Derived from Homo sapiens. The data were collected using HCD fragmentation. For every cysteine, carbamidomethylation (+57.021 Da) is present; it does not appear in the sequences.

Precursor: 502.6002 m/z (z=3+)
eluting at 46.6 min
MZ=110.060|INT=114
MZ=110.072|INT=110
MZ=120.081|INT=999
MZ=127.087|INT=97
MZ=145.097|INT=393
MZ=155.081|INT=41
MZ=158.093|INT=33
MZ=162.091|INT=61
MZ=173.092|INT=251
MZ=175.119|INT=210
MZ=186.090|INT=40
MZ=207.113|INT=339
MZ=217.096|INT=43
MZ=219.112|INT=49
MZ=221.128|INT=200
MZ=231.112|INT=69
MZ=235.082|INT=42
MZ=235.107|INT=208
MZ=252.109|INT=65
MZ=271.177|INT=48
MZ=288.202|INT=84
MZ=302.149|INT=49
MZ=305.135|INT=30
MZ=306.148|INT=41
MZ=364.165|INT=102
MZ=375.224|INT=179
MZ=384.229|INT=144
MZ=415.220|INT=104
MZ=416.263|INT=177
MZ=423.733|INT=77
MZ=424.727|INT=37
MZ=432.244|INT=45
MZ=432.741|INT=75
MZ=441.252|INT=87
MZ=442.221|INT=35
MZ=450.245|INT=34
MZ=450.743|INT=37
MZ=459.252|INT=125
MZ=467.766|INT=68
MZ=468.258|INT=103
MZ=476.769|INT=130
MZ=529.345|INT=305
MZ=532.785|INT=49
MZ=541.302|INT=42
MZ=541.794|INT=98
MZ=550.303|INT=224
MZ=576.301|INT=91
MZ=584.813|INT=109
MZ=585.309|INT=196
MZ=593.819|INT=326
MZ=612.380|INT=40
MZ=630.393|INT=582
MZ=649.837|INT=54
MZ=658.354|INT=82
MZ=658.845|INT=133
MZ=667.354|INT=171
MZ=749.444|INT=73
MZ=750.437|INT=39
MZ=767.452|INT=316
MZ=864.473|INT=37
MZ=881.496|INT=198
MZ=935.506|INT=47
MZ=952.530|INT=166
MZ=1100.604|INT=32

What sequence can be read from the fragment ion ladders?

Precursor neutral mass is 1504.779 Da (m/z 502.6002, charge state 3+).

y ladder, starting at 19.018 for water plus a proton, read from the C-terminus:
y1 175.119: +156.101 = R
y2 288.202: +113.083 = L/I
y3 416.263: +128.061 = Q
y4 529.345: +113.082 = L/I
y5 630.393: +101.048 = T
y6 767.452: +137.059 = H
y7 881.496: +114.044 = N
y8 952.530: +71.034 = A
Step from the final y ion to the whole peptide (MH+): 553.26 = a stretch of undetermined residues

Putting the steps together: (553.26 Da)ANHTLQLR. This is not a full sequence. Read L as L or I.

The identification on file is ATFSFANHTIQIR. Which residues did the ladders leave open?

ATFSF weighs 553.254, for the gap of 553.26.
Whole peptide: calculated 1504.779 Da, measured 1504.779.

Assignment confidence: 0.99
Ion assignments: y1 = 175.119, y2 = 288.202, y3 = 416.263, y4 = 529.345, y5 = 630.393, y6 = 767.452, y6(2+) = 384.229, y7 = 881.496, y7(2+) = 441.252, y8 = 952.530, y8(2+) = 476.769, y9(2+) = 550.303, y10(2+) = 593.819, y11(2+) = 667.354, b2 = 173.092, y1-NH3 = 158.093, y2-NH3 = 271.177, y5-H2O = 612.380, y6-H2O = 749.444, y6-H2O(2+) = 375.224, y7-NH3 = 864.473, y7-H2O(2+) = 432.244, y7-NH3(2+) = 432.741, y8-NH3 = 935.506, y8-H2O(2+) = 467.766, y8-NH3(2+) = 468.258, y9-H2O(2+) = 541.302, y9-NH3(2+) = 541.794, y10-H2O(2+) = 584.813, y10-NH3(2+) = 585.309, y11-H2O(2+) = 658.354, y11-NH3(2+) = 658.845, b2-H2O = 155.081, b3-H2O = 302.149, a2 = 145.097, internal FS-CO = 207.113, internal FS-H2O = 217.096, internal FA = 219.112, internal FS = 235.107, internal NH = 252.109, imm. H = 110.072, imm. F = 120.081